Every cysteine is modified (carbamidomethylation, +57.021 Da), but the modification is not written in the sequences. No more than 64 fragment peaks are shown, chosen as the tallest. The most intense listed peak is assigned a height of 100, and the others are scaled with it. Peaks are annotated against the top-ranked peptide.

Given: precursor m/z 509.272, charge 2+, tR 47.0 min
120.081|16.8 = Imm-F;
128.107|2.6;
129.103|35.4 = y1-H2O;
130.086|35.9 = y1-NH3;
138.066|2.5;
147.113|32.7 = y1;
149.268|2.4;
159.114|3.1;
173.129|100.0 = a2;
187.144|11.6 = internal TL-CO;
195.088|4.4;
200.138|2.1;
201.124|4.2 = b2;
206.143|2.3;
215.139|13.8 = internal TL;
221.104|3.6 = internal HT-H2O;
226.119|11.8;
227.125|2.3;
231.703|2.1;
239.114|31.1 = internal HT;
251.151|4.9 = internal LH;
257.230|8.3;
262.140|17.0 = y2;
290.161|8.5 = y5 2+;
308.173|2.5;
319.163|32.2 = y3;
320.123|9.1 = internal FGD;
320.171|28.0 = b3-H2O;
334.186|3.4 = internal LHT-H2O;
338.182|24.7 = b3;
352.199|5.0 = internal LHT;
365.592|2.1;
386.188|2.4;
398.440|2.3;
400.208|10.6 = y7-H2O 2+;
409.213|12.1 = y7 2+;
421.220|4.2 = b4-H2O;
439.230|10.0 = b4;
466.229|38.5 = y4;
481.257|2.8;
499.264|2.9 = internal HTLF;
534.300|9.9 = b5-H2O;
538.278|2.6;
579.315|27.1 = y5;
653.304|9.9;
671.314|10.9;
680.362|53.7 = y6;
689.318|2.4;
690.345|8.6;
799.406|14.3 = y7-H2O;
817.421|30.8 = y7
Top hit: SLHTLFGDK
Match probability: 0.99
Modified residues: none | Formula: C46H72N12O14 | Species: Homo sapiens | Precursor neutral mass: 1016.529 Da | Order not shown by the fragments: S1-L2

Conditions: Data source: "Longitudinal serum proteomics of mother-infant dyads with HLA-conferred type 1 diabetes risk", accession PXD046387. The origin of the sample is Homo sapiens. Digest: trypsin. The instrument in this experiment was Q Exactive HF; ions were fragmented by HCD.